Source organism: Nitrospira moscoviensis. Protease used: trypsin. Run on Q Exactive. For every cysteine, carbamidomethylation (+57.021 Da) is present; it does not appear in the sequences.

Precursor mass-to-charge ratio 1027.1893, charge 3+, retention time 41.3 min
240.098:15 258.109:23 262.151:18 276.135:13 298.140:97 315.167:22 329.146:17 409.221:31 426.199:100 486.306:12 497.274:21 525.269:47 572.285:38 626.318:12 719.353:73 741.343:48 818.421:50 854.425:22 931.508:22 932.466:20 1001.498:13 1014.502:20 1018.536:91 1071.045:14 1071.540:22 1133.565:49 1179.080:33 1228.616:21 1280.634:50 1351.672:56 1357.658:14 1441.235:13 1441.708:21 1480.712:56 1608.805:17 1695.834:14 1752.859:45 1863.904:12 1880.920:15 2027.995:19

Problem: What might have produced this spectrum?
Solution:
  VVPAEQVTDIFQGSKEAFDSLVFYFSR, probability 99%

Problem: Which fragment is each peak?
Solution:
262.151,y2
409.221,y3
572.285,y4
719.353,y5
818.421,y6
931.508,y7
1018.536,y8
1133.565,y9
1280.634,y10
1351.672,y11
1480.712,y12
1608.805,y13
1695.834,y14
1752.859,y15
1880.920,y16
2027.995,y17
1014.502,y17 2+
1071.045,y18 2+
1179.080,y20 2+
1228.616,y21 2+
1863.904,y16-NH3
240.098,int(EQ-H2O)
258.109,int(EQ)
276.135,int(FQ)
298.140,int(PAE)
329.146,int(AEQ)
426.199,int(PAEQ)
525.269,int(PAEQV)
626.318,int(PAEQVT)
1071.540,y18 2+ iso1